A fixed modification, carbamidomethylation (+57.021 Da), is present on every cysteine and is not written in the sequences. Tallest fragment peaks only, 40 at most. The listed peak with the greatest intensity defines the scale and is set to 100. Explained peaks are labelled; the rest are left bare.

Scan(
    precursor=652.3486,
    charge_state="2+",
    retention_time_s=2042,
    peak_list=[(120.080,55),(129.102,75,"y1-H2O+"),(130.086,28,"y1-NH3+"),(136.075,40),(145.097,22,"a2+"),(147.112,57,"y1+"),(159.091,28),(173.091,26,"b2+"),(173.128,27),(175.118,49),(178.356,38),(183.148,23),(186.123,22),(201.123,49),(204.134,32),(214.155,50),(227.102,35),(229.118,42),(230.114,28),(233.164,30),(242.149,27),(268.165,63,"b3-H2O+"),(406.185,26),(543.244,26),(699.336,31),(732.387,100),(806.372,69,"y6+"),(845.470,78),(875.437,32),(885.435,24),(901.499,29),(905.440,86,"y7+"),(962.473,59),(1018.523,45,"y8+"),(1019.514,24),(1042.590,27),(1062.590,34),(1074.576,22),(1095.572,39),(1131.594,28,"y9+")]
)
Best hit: ATLLVCQEELK
Certainty: secure
Other contenders: none in contention
Formula: C56H98N14O19S
Precursor mass error: -2.1 ppm
Bonds covered: 5 of 10
Observed mass: 1302.683 Da

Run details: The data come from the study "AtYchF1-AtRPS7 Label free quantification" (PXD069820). Sample organism: Arabidopsis thaliana. Label-free proteomics of Arabidopsis seedlings overexpressing AtYchF1 or AtRPS7 in their respective knockdown mutant backgrounds. Lines expressing interaction-deficient mutant forms are included to assess the functional significance of the YchF1–RPS7 interaction, with Columbia wild type as a control. Conditions of this sample: material: whole seedlings; time: 11 days old. Enzymatic digestion was performed using trypsin. Fragment spectra were generated by HCD and measured on Orbitrap Fusion Lumos.